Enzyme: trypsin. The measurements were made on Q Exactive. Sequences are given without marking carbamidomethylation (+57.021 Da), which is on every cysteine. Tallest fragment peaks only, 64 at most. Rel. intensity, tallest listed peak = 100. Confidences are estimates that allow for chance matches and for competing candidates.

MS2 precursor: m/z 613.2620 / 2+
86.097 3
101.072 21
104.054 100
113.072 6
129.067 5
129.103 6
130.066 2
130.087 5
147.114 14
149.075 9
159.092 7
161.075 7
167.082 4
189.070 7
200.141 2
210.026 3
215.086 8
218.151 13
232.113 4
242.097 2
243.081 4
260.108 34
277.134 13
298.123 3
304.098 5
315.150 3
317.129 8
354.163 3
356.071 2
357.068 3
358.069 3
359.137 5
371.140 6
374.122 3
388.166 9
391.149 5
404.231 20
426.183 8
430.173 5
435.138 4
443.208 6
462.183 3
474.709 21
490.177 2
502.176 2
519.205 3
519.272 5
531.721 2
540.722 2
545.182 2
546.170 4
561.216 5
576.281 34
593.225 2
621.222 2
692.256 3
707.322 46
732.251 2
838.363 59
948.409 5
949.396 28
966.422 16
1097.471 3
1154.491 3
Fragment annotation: y1 (147.114) | y2 (218.151) | y3 (404.231) | y5 (576.281) | y6 (707.322) | y6++ (354.163) | y7 (838.363) | y8 (966.422) | y9 (1097.471) | y10 (1154.491) | b2 (129.067) | b3 (260.108) | b4 (388.166) | b5 (519.205) | y1-H2O (129.103) | y1-NH3 (130.087) | y2-H2O (200.141) | y8-H2O (948.409) | y8-NH3 (949.396) | y8-H2O++ (474.709) | y9-NH3++ (540.722) | b3-H2O (242.097) | b4-NH3 (371.140) | b5-NH3 (502.176) | a2 (101.072) | a3 (232.113) | int. GM-CO (161.075) | int. GM (189.070) | int. MGD (304.098) | int. GMQ (317.129) | int. GDW (359.137) | int. MQM (391.149) | int. GDWA (430.173) | int. MMGD (435.138) | int. MGDW (490.177) | Imm-M (104.054) | Imm-W (159.092)
Top hit: AGMQMMGDWAK
Posterior probability: 99%
Molecular formula: C51H80N14O15S3
Calculated mass: 1224.5090 Da
Mass error: +0.4 ppm
Intensity explained: 82%
Cleavages seen: 9 of 10
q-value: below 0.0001
Order taken from the database: G7-D8